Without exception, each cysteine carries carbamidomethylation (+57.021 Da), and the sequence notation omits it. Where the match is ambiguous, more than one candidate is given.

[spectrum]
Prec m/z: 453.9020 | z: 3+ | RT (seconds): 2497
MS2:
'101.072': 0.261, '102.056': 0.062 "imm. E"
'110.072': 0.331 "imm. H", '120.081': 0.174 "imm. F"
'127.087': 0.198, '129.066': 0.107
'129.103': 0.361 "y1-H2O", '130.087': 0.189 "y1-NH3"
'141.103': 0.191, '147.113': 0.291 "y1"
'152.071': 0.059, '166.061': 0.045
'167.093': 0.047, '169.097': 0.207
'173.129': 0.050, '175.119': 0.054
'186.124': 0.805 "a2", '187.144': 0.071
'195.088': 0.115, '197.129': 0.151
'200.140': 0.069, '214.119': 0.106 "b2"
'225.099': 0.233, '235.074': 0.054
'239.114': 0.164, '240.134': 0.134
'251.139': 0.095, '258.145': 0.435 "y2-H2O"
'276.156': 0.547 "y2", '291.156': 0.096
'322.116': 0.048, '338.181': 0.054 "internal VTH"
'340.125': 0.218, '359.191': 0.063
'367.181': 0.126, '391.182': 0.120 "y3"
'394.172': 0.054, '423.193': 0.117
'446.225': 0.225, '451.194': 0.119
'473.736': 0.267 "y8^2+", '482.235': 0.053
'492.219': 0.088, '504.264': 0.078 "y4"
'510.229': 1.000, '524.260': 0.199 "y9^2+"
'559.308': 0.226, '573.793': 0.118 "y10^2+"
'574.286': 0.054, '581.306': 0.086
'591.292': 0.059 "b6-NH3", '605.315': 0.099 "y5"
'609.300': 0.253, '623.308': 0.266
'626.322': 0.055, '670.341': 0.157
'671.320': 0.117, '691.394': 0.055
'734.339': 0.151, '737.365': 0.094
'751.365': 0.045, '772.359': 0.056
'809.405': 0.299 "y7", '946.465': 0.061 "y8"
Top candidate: NVVTHGFTLDEK
Match probability: 0.99
Modifications: none
Intensity explained: 43%
Backbone bonds with an ion: 9 of 11
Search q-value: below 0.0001
Residues whose order the peaks leave open: N1-V2, G6-F7
Apparently also in the isolation window: SHDLGVQISM(+15.99)EK (3+, m/z 453.89): 225.099 b2, 340.125 b3, 423.193 y3, 510.229 b5, 609.300 b6, 623.308 y5, 751.365 y6

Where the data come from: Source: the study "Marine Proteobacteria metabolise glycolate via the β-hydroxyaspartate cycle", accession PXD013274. The origin of the sample is Paracoccus denitrificans PD1222. Conditions of this sample: strain: PD1222; material: cells; time: mid-exponential phase; extract: SDS lysate, tryptic peptides (SP3). Proteins were subjected to digestion with trypsin. Instrument = Q Exactive.